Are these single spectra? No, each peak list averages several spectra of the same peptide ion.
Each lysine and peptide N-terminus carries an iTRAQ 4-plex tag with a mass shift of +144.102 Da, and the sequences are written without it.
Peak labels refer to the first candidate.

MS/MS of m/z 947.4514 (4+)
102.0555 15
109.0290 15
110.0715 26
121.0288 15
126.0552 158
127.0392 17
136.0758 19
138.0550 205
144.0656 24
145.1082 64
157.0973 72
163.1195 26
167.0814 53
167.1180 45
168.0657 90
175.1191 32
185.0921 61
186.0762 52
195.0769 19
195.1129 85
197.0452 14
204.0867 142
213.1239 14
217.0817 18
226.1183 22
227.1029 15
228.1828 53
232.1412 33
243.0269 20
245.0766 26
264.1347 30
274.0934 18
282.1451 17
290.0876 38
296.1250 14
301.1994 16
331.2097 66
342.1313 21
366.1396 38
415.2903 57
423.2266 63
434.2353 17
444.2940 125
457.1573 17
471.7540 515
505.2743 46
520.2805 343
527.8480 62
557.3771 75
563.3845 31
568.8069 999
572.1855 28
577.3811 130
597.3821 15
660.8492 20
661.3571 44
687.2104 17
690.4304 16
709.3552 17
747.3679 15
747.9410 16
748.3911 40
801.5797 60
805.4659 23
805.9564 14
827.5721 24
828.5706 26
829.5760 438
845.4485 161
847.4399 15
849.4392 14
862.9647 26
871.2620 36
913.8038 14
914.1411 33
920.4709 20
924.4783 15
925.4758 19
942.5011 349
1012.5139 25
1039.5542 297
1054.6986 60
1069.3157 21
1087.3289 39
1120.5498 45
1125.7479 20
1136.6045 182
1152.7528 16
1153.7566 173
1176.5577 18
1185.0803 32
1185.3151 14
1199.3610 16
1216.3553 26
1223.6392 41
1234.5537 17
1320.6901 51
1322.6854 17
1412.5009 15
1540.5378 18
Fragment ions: 175.12 -> y1 | 434.24 -> y4 | 505.27 -> y5 | 661.36 -> y7 | 748.39 -> y8 | 845.45 -> y9 | 423.23 -> y9^2+ | 942.50 -> y10 | 471.75 -> y10^2+ | 1039.55 -> y11 | 520.28 -> y11^2+ | 1136.60 -> y12 | 568.81 -> y12^2+ | 1223.64 -> y13 | 1320.69 -> y14 | 660.85 -> y14^2+ | 232.14 -> b1 | 331.21 -> b2 | 444.29 -> b3 | 557.38 -> b4 | 829.58 -> b5 | 415.29 -> b5^2+ | 527.85 -> b7^2+ | 1153.76 -> b8 | 577.38 -> b8^2+ | 690.43 -> b10^2+ | 747.94 -> b11^2+ | 862.96 -> b13^2+ | 925.48 -> y10-NH3 | 1012.51 -> b16-H3PO4^2+ | 1120.55 -> b18-H3PO4^2+ | 801.58 -> a5 | 1125.75 -> a8 | 157.10 -> internal-GV | 167.08 -> internal-PS-H2O | 167.12 -> internal-PP-CO | 185.09 -> internal-PS | 195.11 -> internal-PP | 217.08 -> internal-DT | 226.12 -> internal-PQ | 227.10 -> internal-PE | 245.08 -> internal-ED | 264.13 -> internal-PSP-H2O | 282.15 -> internal-PSP | 342.13 -> internal-PED | 457.16 -> internal-PEDD | 572.19 -> internal-PEDDD | 597.38 -> internal-KPQV | 687.21 -> internal-PEDDDD | 102.06 -> Imm-E | 145.11 -> cleaved tag
Assignment: SVLLKPQVPEDDDDS(ph)DTDEPSPPPPSGVATSAR
Match confidence: 80%
Alternatives: SVLLKPQVPEDDDDSDT(ph)DEPSPPPPSGVATSAR (confidence 20%)
Source protein: MLX-interacting protein (Mlxip, Q2VPU4) | Location: 19-51

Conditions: Sample: Mus musculus. Fragmentation type: HCD.